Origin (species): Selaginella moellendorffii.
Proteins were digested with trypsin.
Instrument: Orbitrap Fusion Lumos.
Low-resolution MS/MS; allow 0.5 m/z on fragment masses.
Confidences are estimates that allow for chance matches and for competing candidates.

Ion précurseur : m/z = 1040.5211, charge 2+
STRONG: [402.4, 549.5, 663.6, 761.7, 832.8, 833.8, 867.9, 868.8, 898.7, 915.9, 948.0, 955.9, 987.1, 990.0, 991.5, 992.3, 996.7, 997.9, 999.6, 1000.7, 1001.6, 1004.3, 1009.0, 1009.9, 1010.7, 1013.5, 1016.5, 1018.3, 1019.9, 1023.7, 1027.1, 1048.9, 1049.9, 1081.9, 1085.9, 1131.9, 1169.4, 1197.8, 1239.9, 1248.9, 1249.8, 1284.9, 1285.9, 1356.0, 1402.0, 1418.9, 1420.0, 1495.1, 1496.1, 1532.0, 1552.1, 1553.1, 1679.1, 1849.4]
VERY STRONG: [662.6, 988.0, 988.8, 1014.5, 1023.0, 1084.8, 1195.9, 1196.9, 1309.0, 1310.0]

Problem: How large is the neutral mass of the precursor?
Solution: In daltons, 2079.028, from (m/z − 1.00728) × 2.

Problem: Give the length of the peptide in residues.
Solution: Peptide length = 20 residues.

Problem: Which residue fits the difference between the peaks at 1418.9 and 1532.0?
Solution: It works out to 113.1, which fits leucine or isoleucine (L/I) (residue mass 113.1).

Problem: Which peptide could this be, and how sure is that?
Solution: VSIDNGGEIM[+15.9949]TDAVLFAVGR - almost certain, 99%

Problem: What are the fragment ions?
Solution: y4 402.4, y5 549.5, y6 662.6, y6 13C 663.6, y7 761.7, y8 832.8, y18^2+ or y9 948.0, y19^2+ 991.5, y10 1048.9, y10 13C 1049.9, y11 1195.9, y11 13C 1196.9, b12 1248.9, y12 1309.0, y12 13C 1310.0, b14 1418.9, b14 13C 1420.0, y14 1495.1, y14 13C 1496.1, b15 1532.0, y15 1552.1, y15 13C 1553.1, b16 1679.1